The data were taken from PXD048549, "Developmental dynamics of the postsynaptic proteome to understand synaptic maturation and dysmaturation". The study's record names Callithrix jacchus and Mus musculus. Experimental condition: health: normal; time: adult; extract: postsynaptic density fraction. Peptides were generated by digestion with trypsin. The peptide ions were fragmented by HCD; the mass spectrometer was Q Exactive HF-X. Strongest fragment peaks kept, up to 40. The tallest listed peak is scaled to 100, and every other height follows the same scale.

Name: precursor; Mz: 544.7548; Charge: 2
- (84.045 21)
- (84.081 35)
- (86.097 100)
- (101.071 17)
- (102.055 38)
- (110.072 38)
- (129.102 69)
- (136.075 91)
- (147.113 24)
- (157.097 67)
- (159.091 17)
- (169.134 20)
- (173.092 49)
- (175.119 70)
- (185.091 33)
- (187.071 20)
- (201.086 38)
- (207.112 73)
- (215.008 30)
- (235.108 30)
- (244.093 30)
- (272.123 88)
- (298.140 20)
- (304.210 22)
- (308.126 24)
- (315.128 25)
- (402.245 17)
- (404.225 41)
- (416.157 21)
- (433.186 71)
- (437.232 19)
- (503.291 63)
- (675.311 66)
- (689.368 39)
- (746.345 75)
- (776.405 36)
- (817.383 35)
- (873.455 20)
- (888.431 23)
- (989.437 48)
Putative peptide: VGDAAELPC(cm)R [confident]
Elemental formula: C44H73N13O17S | Matched intensity: 56% | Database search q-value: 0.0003 | Protein: Myelin-oligodendrocyte glycoprotein (MOG, Q29ZQ1) | Position in protein: 43-52 | Protein's organism: Callithrix jacchus | Residues whose order the peaks leave open: E6-L7, P8-C9
Interpreted peaks: 175.119 = y1 +R, 433.186 = y3 +PC(cm), 675.311 = y5 +EL, 746.345 = y6 +A, 817.383 = y7 +A, 989.437 = y9 +GD, 157.097 = b2 +VG, 272.123 = b3 +D, 416.157 = y3-NH3, 129.102 = a2, 173.092 = int. AE-CO, 187.071 = int. DA, 201.086 = int. AE, 244.093 = int. GDA, 315.128 = int. GDAA, 84.045 = imm. E-H2O, 86.097 = imm. L/I, 102.055 = imm. E